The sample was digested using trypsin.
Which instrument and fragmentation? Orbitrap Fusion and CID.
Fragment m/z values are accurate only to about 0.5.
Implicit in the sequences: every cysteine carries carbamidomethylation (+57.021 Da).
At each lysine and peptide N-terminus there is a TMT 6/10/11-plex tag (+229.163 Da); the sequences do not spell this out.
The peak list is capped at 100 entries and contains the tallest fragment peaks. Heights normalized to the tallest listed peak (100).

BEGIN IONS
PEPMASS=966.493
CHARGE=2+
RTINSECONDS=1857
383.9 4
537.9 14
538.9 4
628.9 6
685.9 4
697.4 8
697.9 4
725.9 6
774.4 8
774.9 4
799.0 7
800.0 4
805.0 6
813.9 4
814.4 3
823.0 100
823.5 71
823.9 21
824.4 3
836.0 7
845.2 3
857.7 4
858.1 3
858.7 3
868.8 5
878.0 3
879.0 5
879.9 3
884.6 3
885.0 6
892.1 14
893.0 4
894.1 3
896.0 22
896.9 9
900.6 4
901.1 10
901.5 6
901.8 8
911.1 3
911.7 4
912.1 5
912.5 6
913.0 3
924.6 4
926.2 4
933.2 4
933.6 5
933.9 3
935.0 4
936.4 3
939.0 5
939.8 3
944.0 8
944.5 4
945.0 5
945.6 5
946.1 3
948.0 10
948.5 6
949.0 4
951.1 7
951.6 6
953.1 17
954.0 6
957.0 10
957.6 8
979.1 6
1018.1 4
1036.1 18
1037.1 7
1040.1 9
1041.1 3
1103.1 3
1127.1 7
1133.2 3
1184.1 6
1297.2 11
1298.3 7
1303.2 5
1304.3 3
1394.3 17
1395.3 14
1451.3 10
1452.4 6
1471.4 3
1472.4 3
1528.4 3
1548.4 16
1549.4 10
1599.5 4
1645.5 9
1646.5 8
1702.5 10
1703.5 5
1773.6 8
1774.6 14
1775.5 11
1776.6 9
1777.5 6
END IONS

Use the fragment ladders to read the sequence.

Converting the precursor at m/z 966.493 (2+) to neutral mass gives 1930.971 Da.

y series, read from the C-terminus, beginning at water plus a proton (19.018):
y ion 628.9: +609.9 = a stretch of undetermined residues
y ion 685.9: +57.0 = G
y ion 799.0: +113.1 = maybe L/I
y ion 896.0: +97.0 = P
y ion 953.1: +57.1 = G
y ion 1040.1: +87.0 = S
y ion 1184.1: +144.0 = a gap, perhaps G + S
y ion 1297.2: +113.1 = maybe L/I
y ion 1394.3: +97.1 = P
y ion 1451.3: +57.0 = G
y ion 1548.4: +97.1 = P
y ion 1645.5: +97.1 = P
From the final y ion to the whole peptide (MH+): 286.5 = G with the terminal +229.16

b fragments, read from the N-terminus, starting with one proton (1.007):
b2 383.9: +382.9 = a gap, perhaps G + P, after taking off the terminal +229.16
b4 537.9: +154.0 = a gap, perhaps G + P
b ion 805.0: +267.1 = a stretch of undetermined residues
b ion 892.1: +87.1 = S
b ion 979.1: +87.0 = S
b ion 1036.1: +57.0 = G
b ion 1133.2: +97.1 = P
b ion 1303.2: +170.0 = a gap, perhaps A + V, or G + L/I
b ion 1471.4: +168.2 = a gap, perhaps A + P
b ion 1528.4: +57.0 = G
b ion 1599.5: +71.1 = A
Subtracting water and the last b ion from MH+: 314.5 = a gap, perhaps Q + W

Joining the ladders at b 805.0 and y 1184.1: 56.1 = G

Partial sequence: GPPGP[gap 113.1]GSSGP[gap 113.1]G[gap 168.2]GA[gap 314.5].

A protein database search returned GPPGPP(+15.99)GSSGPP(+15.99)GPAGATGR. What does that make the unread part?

P(+15.99) weighs 113.048, for the gap of 113.1.
P(+15.99) weighs 113.048, for the gap of 113.1.
PA weighs 168.090, for the gap of 168.2.
TGR weighs 314.170, for the gap of 314.5.
The peptide's calculated mass is 1930.970 Da.

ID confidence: strong, 85%
Peak identities:
m/z 383.9: b2
m/z 537.9: b4
m/z 538.9: b4 isotope
m/z 628.9: y7
m/z 685.9: y8
m/z 799.0: y9
m/z 800.0: y9 isotope
m/z 805.0: b7
m/z 823.0: y19^2
m/z 878.0: y10-H2O
m/z 892.1: b8
m/z 893.0: b8 isotope
m/z 896.0: y10
m/z 896.9: y10 isotope
m/z 935.0: y11-H2O
m/z 951.1: a9
m/z 953.1: y11
m/z 954.0: y11 isotope
m/z 957.0: parent-H2O^2
m/z 979.1: b9
m/z 1018.1: b10-H2O
m/z 1036.1: b10
m/z 1037.1: b10 isotope
m/z 1040.1: y12
m/z 1041.1: y12 isotope
m/z 1133.2: b11
m/z 1184.1: y14
m/z 1297.2: y15
m/z 1298.3: y15 isotope
m/z 1303.2: b13
m/z 1304.3: b13 isotope
m/z 1394.3: y16
m/z 1395.3: y16 isotope
m/z 1451.3: y17
m/z 1452.4: y17 isotope
m/z 1471.4: b15
m/z 1472.4: b15 isotope
m/z 1528.4: b16
m/z 1548.4: y18
m/z 1549.4: y18 isotope
m/z 1599.5: b17
m/z 1645.5: y19
m/z 1646.5: y19 isotope